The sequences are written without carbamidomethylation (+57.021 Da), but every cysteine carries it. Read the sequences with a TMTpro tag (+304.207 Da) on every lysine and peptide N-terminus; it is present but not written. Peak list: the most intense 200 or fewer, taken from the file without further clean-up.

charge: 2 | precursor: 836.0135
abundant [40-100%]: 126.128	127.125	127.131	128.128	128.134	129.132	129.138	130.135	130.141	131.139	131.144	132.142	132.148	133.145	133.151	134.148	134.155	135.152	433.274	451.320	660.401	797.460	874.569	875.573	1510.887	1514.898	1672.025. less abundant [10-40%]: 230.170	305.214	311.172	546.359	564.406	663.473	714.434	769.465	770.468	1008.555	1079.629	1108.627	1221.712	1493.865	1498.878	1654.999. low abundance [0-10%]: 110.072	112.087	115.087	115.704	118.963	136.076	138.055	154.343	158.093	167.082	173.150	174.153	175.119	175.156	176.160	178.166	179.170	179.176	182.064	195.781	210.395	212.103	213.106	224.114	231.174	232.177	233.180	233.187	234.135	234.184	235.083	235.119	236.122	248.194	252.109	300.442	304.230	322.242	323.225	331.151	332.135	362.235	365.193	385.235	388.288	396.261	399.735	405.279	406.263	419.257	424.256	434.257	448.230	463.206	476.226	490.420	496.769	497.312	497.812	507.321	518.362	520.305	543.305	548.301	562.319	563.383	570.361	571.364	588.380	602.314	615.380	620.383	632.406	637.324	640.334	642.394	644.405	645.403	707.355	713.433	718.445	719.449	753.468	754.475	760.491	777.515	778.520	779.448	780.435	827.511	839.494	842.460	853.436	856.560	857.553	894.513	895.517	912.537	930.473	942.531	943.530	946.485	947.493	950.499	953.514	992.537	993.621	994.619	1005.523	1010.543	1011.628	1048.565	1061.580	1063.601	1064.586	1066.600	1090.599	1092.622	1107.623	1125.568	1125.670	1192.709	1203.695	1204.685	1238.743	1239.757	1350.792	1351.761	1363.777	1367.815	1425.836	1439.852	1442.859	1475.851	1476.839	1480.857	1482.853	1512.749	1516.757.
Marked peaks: 451.320 = y1, 564.406 = y2, 663.473 = y3, 777.515 = y4, 874.569 = y5, 1011.628 = y6, 1125.670 = y7, 433.274 = b1, 546.359 = b2, 660.401 = b3, 797.460 = b4, 894.513 = b5, 1008.555 = b6, 1107.623 = b7, 760.491 = y4-NH3, 642.394 = b3-H2O, 779.448 = b4-H2O, 780.435 = b4-NH3, 1090.599 = b7-NH3, 405.279 = a1, 518.362 = a2, 632.406 = a3, 769.465 = a4, 1079.629 = a7, 212.103 = internal PN, 224.114 = internal NH-CO, 235.119 = internal HP, 252.109 = internal NH, 311.172 = internal PNV, 365.193 = internal LNH, 424.256 = internal PNVI, 448.230 = internal HPNV, 463.206 = internal NHPN, 110.072 = imm(H), 305.214 = intact tag, 126.128 = reporter, 127.125 = reporter, 127.131 = reporter, 128.128 = reporter, 128.134 = reporter, 129.132 = reporter, 129.138 = reporter, 130.135 = reporter, 130.141 = reporter, 131.139 = reporter, 131.144 = reporter, 132.142 = reporter, 132.148 = reporter, 133.145 = reporter, 133.151 = reporter, 134.148 = reporter, 134.155 = reporter, 135.152 = reporter, 213.106 = internal PN+i, 236.122 = internal HP+i
Interpretation: QLNHPNVIK (0.99)
PTMs: only the fixed ones; Elemental formula: C63[13C]14H129N17[15N]4O19; Monoisotopic mass: 1670.0125 Da; Precursor mass error: -0.0 ppm; Matched intensity: 76%; Bond coverage: 8 of 8; Protein: Serine/threonine-protein kinase Nek7 (NEK7, Q8TDX7); Residues: 88-96; Residues whose order the peaks leave open: none

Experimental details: Taxon: Homo sapiens. Digestion enzyme: trypsin. Tandem mass spectra were obtained on Q Exactive HF-X. Fragment peaks have been charge-reduced to 1+ wherever their charge could be determined.